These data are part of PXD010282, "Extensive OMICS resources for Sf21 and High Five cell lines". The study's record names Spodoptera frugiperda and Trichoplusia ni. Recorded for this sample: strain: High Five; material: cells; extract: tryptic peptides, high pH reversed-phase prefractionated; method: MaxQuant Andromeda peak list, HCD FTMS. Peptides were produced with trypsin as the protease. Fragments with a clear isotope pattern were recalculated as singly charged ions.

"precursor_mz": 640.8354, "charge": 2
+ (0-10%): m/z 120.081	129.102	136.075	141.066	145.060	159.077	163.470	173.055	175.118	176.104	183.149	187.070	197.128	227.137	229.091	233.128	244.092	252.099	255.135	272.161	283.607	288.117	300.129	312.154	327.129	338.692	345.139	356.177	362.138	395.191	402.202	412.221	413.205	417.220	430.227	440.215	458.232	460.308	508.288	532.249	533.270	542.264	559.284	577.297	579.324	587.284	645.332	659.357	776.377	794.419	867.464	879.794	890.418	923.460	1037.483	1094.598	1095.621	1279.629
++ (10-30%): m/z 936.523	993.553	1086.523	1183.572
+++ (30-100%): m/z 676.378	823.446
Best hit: GETGLFPAAYVR [secure]
Mods: none
Formula: C59H89N15O17
Mass error: +0.1 ppm
Cleavages seen: 8 of 11
Neutral mass: 1279.656 Da
Fragment ions: 676.378 [y(6)] | 823.446 [y(7)] | 993.553 [y(9)] | 936.523 [y(8)] | 159.077 [a(2)] | 272.161 [TGL internal] | 187.070 [b(2)] | 412.221 [y(7)(2+)] | 120.081 [imm. F] | 1094.598 [y(10)] | 175.118 [y(1)] | 440.215 [b(5)-18] | 327.129 [b(4)-18] | 338.692 [y(6)(2+)] | 430.227 [a(5)] | 288.117 [b(3)] | 136.075 [imm. Y] | 508.288 [y(4)] | 579.324 [y(5)] | 458.232 [b(5)] | 587.284 [b(6)-18] | 345.139 [b(4)] | 659.357 [y(6)-17]